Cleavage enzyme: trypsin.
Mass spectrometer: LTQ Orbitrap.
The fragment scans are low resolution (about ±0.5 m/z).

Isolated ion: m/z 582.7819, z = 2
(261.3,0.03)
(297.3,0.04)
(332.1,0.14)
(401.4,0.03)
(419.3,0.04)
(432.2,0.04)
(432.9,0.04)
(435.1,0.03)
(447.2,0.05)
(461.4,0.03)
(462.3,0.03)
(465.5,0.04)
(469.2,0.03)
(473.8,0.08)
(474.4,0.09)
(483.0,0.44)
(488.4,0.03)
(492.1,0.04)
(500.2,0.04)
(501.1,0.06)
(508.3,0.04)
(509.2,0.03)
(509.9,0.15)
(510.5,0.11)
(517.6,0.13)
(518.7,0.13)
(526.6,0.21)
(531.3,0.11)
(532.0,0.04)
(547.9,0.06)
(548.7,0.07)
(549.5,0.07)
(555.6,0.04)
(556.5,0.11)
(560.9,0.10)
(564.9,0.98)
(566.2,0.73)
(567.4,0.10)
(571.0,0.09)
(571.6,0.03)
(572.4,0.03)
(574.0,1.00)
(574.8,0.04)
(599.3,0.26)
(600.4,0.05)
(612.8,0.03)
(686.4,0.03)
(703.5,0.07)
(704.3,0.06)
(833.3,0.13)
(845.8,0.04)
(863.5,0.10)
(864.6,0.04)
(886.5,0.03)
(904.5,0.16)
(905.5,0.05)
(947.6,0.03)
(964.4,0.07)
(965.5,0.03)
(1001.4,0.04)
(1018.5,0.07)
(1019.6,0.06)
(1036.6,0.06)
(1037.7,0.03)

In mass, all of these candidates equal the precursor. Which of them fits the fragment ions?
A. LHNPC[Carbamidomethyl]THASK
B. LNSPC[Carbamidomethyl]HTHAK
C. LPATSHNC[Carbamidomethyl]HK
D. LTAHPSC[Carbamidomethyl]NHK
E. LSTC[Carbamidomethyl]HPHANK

LSTC[Carbamidomethyl]HPHANK, listed as E. The b and y ion matches total 5 for A, 8 for B, 3 for C, 3 for D and 16 for E.

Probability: 99%
Peak identities:
261.3: y2
332.1: y3
469.2: y4
703.5: y6
863.5: y7
964.4: y8
483.0: y8^2
526.6: y9^2
599.3: b5
833.3: b7
904.5: b8
1018.5: b9
509.9: b9^2
686.4: y6-17
473.8: y8-18^2
886.5: b8-18
1001.4: b9-17
574.0: precursor-18^2
600.4: b5 iso1
864.6: y7 iso1
905.5: b8 iso1
965.5: y8 iso1
1019.6: b9 iso1